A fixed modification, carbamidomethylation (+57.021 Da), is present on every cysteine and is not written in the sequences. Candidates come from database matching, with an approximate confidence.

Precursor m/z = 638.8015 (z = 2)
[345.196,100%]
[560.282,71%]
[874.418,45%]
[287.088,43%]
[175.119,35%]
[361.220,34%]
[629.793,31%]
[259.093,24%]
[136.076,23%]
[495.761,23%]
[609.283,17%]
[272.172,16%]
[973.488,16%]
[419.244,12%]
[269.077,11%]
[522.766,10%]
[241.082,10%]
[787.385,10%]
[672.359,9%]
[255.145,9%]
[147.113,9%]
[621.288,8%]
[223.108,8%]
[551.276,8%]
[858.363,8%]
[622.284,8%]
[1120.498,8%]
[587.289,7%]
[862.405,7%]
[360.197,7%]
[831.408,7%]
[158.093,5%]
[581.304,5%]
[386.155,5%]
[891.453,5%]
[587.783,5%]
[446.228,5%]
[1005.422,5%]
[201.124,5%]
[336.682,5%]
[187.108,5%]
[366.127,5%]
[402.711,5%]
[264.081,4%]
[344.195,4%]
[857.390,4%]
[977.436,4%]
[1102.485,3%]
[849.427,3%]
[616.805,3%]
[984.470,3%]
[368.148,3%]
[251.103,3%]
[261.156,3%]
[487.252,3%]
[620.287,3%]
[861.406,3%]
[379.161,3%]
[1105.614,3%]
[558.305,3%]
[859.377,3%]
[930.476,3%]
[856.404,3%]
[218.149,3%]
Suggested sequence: [Acetyl]-DEVSDNRFPR
How sure: moderate, 70%
Competing matches: anything else - very weak, 30%
Observed mass: 1275.588 Da
Fragment matches: 158.093 is y1-NH3+; 175.119 is y1+; 187.108 is int(VS); 255.145 is y2-NH3+; 259.093 is a2+; 269.077 is b2-H2O+; 272.172 is y2+; 287.088 is b2+; 336.682 is y5-NH3++; 345.196 is y5++; 368.148 is b3-H2O+; 386.155 is b3+; 402.711 is y6++; 419.244 is y3+; 446.228 is y7++; 487.252 is y8-NH3++; 495.761 is y8++; 551.276 is y9-H2O++; 560.282 is y9++; 629.793 is precursor-H2O++; 672.359 is y5-NH3+; 787.385 is y6-NH3+; 858.363 is b7+; 874.418 is y7-NH3+; 891.453 is y7+; 973.488 is y8-NH3+; 977.436 is a8+; 1005.422 is b8+; 1102.485 is b9+

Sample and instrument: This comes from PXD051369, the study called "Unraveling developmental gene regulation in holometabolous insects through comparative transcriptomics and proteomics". Origin (species): Bombyx mori. Experimental condition: material: whole animal; time: egg, freshly laid (white); stage: egg. Proteins were cut into peptides with trypsin. Precursors were fragmented using HCD; instrument: Orbitrap Exploris 480.